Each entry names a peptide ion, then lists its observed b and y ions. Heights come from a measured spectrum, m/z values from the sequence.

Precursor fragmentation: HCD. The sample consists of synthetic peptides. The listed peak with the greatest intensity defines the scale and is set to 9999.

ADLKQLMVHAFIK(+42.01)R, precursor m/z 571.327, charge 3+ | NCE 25
m/z 187.0713 intensité 357 b2
m/z 300.1554 intensité 357 b3
m/z 407.2401 intensité 7497 y6²⁺
m/z 456.7743 intensité 1429 y7²⁺
m/z 458.3085 intensité 1429 y3
m/z 518.7841 intensité 8569 b9²⁺
m/z 522.2946 intensité 2857 y8²⁺
m/z 554.3026 intensité 4642 b10²⁺
m/z 556.3090 intensité 714 b5
m/z 578.8366 intensité 2857 y9²⁺
m/z 605.3770 intensité 6429 y4
m/z 627.8368 intensité 714 b11²⁺
m/z 642.8659 intensité 9999 y10²⁺
m/z 669.3930 intensité 714 b6
m/z 676.4141 intensité 8569 y5
m/z 706.9134 intensité 7140 y11²⁺
m/z 763.4554 intensité 2500 y12²⁺
m/z 800.4335 intensité 1785 b7
m/z 813.4730 intensité 2857 y6
m/z 899.5019 intensité 3927 b8
m/z 912.5414 intensité 357 y7

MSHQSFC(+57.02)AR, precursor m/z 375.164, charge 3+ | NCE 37
m/z 175.1190 intensité 9999 y1
m/z 246.1561 intensité 4458 y2
m/z 356.1387 intensité 602 b3
m/z 406.1867 intensité 9877 y3
m/z 484.1973 intensité 482 b4
m/z 553.2551 intensité 2409 y4
m/z 571.2293 intensité 361 b5
m/z 640.2872 intensité 5781 y5
m/z 768.3458 intensité 6386 y6

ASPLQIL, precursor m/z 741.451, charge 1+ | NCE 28
m/z 132.1019 intensité 1025 y1
m/z 256.1292 intensité 1282 b3
m/z 369.2133 intensité 2307 b4
m/z 373.2445 intensité 2051 y3
m/z 497.2718 intensité 5639 b5
m/z 583.3813 intensité 9999 y5
m/z 610.3559 intensité 6152 b6

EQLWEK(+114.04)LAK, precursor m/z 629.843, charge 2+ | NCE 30
m/z 147.1128 intensité 2300 y1
m/z 218.1499 intensité 2600 y2
m/z 258.1085 intensité 6699 b2
m/z 331.2340 intensité 1800 y3
m/z 371.1925 intensité 1600 b3
m/z 444.7505 intensité 1400 y6²⁺
m/z 501.2926 intensité 1500 y7²⁺
m/z 565.3218 intensité 200 y8²⁺
m/z 573.3719 intensité 3999 y4
m/z 686.3144 intensité 200 b5
m/z 702.4145 intensité 7797 y5
m/z 888.4938 intensité 9999 y6
m/z 1001.5778 intensité 6899 y7

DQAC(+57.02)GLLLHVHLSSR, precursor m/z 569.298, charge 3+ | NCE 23
m/z 244.0928 intensité 3798 b2
m/z 315.1299 intensité 1200 b3
m/z 418.2303 intensité 500 y7²⁺
m/z 462.2671 intensité 200 y4
m/z 474.7723 intensité 500 y8²⁺
m/z 475.1606 intensité 200 b4
m/z 531.3143 intensité 1200 y9²⁺
m/z 587.8564 intensité 500 y10²⁺
m/z 599.3260 intensité 500 y5
m/z 616.3671 intensité 3401 y11²⁺
m/z 645.2661 intensité 100 b6
m/z 696.3824 intensité 5097 y12²⁺
m/z 698.3944 intensité 200 y6
m/z 731.9010 intensité 9999 y13²⁺
m/z 835.4533 intensité 300 y7
m/z 948.5374 intensité 200 y8

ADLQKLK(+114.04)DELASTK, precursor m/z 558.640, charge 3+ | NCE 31
m/z 147.1128 intensité 1600 y1
m/z 187.0713 intensité 4099 b2
m/z 248.1605 intensité 1500 y2
m/z 300.1554 intensité 1200 b3
m/z 335.1925 intensité 1999 y3
m/z 406.2296 intensité 2300 y4
m/z 428.2140 intensité 500 b4
m/z 503.2642 intensité 1300 y8²⁺
m/z 519.3137 intensité 1999 y5
m/z 556.3090 intensité 400 b5
m/z 559.8062 intensité 1100 y9²⁺
m/z 578.3038 intensité 300 b9²⁺
m/z 623.8537 intensité 9501 y10²⁺
m/z 648.3563 intensité 2199 y6
m/z 669.3930 intensité 900 b6
m/z 670.3644 intensité 1100 b11²⁺
m/z 687.8830 intensité 5000 y11²⁺
m/z 744.4250 intensité 9999 y12²⁺
m/z 763.3832 intensité 4699 y7
m/z 801.9385 intensité 6498 y13²⁺
m/z 1005.5211 intensité 1500 y8
m/z 1118.6052 intensité 1300 y9
m/z 1246.7002 intensité 500 y10

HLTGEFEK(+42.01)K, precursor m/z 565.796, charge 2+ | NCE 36
m/z 147.1128 intensité 1500 y1
m/z 251.1503 intensité 9999 b2
m/z 317.2183 intensité 7201 y2
m/z 352.1979 intensité 600 b3
m/z 409.2194 intensité 300 b4
m/z 446.2609 intensité 1200 y3
m/z 538.2620 intensité 1100 b5
m/z 593.3293 intensité 1700 y4
m/z 685.3304 intensité 800 b6
m/z 722.3719 intensité 300 y5
m/z 779.3934 intensité 1600 y6
m/z 814.3730 intensité 1300 b7
m/z 880.4411 intensité 5698 y7
m/z 984.4785 intensité 300 b8
m/z 993.5251 intensité 1999 y8

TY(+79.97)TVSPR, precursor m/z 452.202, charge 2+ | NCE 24
m/z 175.1190 intensité 300 y1
m/z 272.1717 intensité 1999 y2
m/z 345.0846 intensité 6201 b2
m/z 359.2037 intensité 3999 y3
m/z 446.1323 intensité 1999 b3
m/z 458.2722 intensité 1999 y4
m/z 545.2007 intensité 700 b4
m/z 559.3198 intensité 9999 y5
m/z 632.2327 intensité 200 b5
m/z 802.3495 intensité 1999 y6

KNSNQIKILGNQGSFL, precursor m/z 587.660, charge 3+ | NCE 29
m/z 132.1019 intensité 9360 y1
m/z 279.1703 intensité 9999 y2
m/z 286.6430 intensité 385 b5²⁺
m/z 330.1772 intensité 385 b3
m/z 444.2201 intensité 385 b4
m/z 463.7745 intensité 1282 b8²⁺
m/z 520.3166 intensité 1795 b9²⁺
m/z 548.8273 intensité 1795 b10²⁺
m/z 572.2787 intensité 1923 b5
m/z 605.8488 intensité 2950 b11²⁺
m/z 669.8781 intensité 1666 b12²⁺
m/z 685.3628 intensité 5768 b6
m/z 698.3888 intensité 2308 b13²⁺
m/z 741.9048 intensité 5129 b14²⁺
m/z 813.4577 intensité 897 b7
m/z 815.4390 intensité 2308 b15²⁺
m/z 926.5418 intensité 641 b8
m/z 1039.6259 intensité 769 b9

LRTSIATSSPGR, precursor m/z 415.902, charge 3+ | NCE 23
m/z 165.1002 intensité 1800 y3²⁺
m/z 175.1190 intensité 400 y1
m/z 208.6162 intensité 700 y4²⁺
m/z 229.6397 intensité 100 b4²⁺
m/z 232.1404 intensité 300 y2
m/z 252.1323 intensité 400 y5²⁺
m/z 270.1924 intensité 100 b2
m/z 286.1818 intensité 300 b5²⁺
m/z 302.6561 intensité 1300 y6²⁺
m/z 321.7003 intensité 1000 b6²⁺
m/z 329.1932 intensité 6899 y3
m/z 338.1747 intensité 200 y7²⁺
m/z 372.2242 intensité 1300 b7²⁺
m/z 415.7402 intensité 800 b8²⁺
m/z 416.2252 intensité 9999 y4
m/z 458.2722 intensité 1999 b4
m/z 503.2572 intensité 5898 y5
m/z 571.3562 intensité 4099 b5
m/z 604.3049 intensité 3300 y6
m/z 642.3933 intensité 3798 b6
m/z 675.3420 intensité 600 y7
m/z 743.4410 intensité 700 b7
m/z 830.4730 intensité 200 b8